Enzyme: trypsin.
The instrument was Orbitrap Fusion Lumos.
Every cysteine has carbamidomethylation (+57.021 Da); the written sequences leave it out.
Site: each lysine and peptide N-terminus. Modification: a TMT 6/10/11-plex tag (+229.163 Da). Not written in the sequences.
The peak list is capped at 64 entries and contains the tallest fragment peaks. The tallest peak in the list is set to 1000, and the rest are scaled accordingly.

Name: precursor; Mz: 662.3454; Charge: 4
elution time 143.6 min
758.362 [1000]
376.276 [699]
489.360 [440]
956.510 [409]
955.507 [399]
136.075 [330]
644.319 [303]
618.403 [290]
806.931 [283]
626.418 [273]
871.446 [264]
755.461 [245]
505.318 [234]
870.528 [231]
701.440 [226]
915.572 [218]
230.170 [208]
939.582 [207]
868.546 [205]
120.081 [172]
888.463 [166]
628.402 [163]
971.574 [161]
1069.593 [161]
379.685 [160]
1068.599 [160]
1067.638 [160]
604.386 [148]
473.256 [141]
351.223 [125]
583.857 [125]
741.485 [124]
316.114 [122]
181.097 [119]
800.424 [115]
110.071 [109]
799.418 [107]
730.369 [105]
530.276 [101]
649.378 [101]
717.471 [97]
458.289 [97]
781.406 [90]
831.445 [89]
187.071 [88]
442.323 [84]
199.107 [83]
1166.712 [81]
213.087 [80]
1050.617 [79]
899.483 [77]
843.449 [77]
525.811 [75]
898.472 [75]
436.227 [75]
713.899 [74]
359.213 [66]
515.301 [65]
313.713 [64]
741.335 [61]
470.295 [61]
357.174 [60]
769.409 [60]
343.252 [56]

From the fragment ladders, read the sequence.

The precursor at m/z 662.3454 with charge 4+ has a neutral mass of 2645.352 Da.

y ions in order from the C-terminus, measured from water plus a proton (19.018):
y1 376.276: +357.258 = K(+229.16)
y2 489.360: +113.084 = L/I
y3 626.418: +137.058 = H
y4 755.461: +129.043 = E
y5 868.546: +113.085 = L/I
y6 939.582: +71.036 = A
y7 1067.638: +128.056 = Q
y8 1166.712: +99.074 = V
What remains between the final y ion and the whole peptide (MH+)? 1479.65 = residues left unassigned

Reading the b ions from the N-terminus, with a proton (1.007) as the start:
b1 359.213: +358.206 = E with the terminal +229.16
b? 473.256: +114.043 = a mass that would fit N, or G + G
b? 530.276: +57.020 = G
b? 644.319: +114.043 = N
b? 758.362: +114.043 = N
b? 871.446: +113.084 = L/I

Between the cleavages of b 871.446 and y 1166.712, by the precursor mass: 609.21 = residues left unassigned

These singly charged ions give only part of the sequence: E{114.043}GNNL{609.21}VQALEHLK. I and L are not distinguished.

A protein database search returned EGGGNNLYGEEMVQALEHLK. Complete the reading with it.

114.043: GG, 114.043 by calculation
609.21: YGEEM, 609.210 by calculation
Its calculated mass is 2645.352 Da, and the precursor gives 2645.352.

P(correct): 0.99
Identified fragments: [(376.276, "y1"), (489.360, "y2"), (626.418, "y3"), (313.713, "y3++"), (755.461, "y4"), (868.546, "y5"), (939.582, "y6"), (470.295, "y6++"), (1067.638, "y7"), (1166.712, "y8"), (583.857, "y8++"), (649.378, "y9++"), (713.899, "y10++"), (806.931, "y12++"), (888.463, "y13++"), (359.213, "b1"), (473.256, "b3"), (530.276, "b4"), (644.319, "b5"), (758.362, "b6"), (871.446, "b7"), (1050.617, "y7-NH3"), (525.811, "y7-NH3++"), (769.409, "y11-H2O++"), (741.335, "b6-NH3"), (730.369, "a6"), (843.449, "a7"), (187.071, "int. GE"), (316.114, "int. GEE"), (110.071, "H immonium"), (136.075, "Y immonium"), (230.170, "intact tag")]